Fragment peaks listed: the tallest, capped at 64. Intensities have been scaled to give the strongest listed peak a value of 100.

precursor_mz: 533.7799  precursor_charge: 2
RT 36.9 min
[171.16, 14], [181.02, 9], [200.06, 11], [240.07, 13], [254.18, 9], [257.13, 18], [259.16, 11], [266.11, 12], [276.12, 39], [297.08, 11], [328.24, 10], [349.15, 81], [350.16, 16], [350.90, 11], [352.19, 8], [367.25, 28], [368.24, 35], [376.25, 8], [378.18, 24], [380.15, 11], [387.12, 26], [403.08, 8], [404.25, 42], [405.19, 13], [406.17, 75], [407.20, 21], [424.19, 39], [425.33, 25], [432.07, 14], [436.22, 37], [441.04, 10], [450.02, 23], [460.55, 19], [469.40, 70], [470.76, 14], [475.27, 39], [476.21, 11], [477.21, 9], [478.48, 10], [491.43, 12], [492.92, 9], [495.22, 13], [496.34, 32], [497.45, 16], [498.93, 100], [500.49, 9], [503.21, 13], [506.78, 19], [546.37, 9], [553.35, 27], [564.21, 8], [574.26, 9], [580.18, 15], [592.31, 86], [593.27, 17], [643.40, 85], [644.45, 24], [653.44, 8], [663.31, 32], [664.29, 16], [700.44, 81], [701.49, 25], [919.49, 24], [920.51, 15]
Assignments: y2 +KE 276.12 | y3 +K 404.25 | y4 +A 475.27 | y5 +A 546.37 | y6 +P 643.40 | y7 +G 700.44 | y7²⁺ 350.90 | y10²⁺ +GPT 478.48 | b3 +(-17.03)-QGP 266.11 | b4 +T 367.25 | b5 +G 424.19 | b7 +PA 592.31 | b8 +A 663.31 | b10 +KK 919.49 | y2-NH3 259.16 | b4-H2O 349.15 | b5-H2O 406.17 | b6-H2O 503.21 | b7-H2O 574.26 | y3+i 405.19 | y4+i 476.21 | b7+i 593.27 | y6+i 644.45 | b8+i 664.29 | y7+i 701.49 | b10+i 920.51
Candidate sequences: {"(-17.03)-QGPTGPAAKKE": "confident"}
Molecular formula: C46H75N13O16
Precursor mass error: -0.2 ppm
Explained intensity: 53%
Backbone bonds with an ion: 9 of 10
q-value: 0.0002
From protein: FK506-binding protein 39 kDa (fkbp39, O74191)
Protein positions: 228-238
Protein's organism: Schizosaccharomyces pombe
Order taken from the database: G2-P3

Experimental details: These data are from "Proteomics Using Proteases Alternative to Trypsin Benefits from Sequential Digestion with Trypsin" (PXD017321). The sample was sourced from Schizosaccharomyces pombe OY26. Conditions of this sample: strain: oy26; material: whole cell lysate; extract: in-gel digest with GluC. Enzyme used for proteolysis: Glu-C. Setup: LTQ Orbitrap Elite, CID. Fragment tolerance: 0.5 m/z.